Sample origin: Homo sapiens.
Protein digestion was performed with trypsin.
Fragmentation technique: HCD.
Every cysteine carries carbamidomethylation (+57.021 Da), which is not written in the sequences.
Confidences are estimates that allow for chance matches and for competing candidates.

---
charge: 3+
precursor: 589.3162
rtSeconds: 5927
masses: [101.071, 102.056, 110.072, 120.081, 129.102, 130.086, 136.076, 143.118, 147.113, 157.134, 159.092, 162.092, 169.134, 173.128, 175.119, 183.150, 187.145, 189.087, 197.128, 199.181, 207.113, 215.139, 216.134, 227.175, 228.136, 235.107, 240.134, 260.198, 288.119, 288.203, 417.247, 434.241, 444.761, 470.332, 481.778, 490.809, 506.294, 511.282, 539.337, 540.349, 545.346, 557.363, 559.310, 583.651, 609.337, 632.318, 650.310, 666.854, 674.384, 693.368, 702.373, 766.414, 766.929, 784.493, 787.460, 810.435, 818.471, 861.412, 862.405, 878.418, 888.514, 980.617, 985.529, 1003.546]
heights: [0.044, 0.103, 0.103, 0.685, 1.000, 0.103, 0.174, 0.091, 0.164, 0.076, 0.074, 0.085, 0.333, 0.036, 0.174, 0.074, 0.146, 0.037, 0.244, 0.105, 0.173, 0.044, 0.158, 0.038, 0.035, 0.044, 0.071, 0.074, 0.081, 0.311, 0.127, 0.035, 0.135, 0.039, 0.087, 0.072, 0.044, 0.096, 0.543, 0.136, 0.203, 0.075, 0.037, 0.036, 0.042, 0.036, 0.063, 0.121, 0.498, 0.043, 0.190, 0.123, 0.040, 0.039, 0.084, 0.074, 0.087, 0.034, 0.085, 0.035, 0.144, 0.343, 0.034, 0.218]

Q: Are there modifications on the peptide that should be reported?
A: No, there is none to report.

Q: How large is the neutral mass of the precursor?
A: Neutral mass: 1764.927 Da; formula: (m/z − 1.00728) × 3.

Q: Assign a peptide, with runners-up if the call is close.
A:
  FSKADTIDTIEKEIR: 99%

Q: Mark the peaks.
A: 102.056 -> imm E | 120.081 -> imm F | 175.119 -> y1 | 187.145 -> int TI-CO | 197.128 -> int TI-H2O | 207.113 -> a2 | 215.139 -> int TI | 216.134 -> int SK | 235.107 -> b2 | 288.119 -> int ADT | 288.203 -> y2 | 417.247 -> y3 | 434.241 -> b4 | 444.761 -> y7++ | 511.282 -> y13+++ | 545.346 -> y4 | 609.337 -> y10++ | 650.310 -> b6 | 666.854 -> y11++ | 674.384 -> y5 | 693.368 -> y12-H2O++ | 702.373 -> y12++ | 766.414 -> y13++ | 787.460 -> y6 | 878.418 -> b8 | 888.514 -> y7 | 985.529 -> y8-H2O | 1003.546 -> y8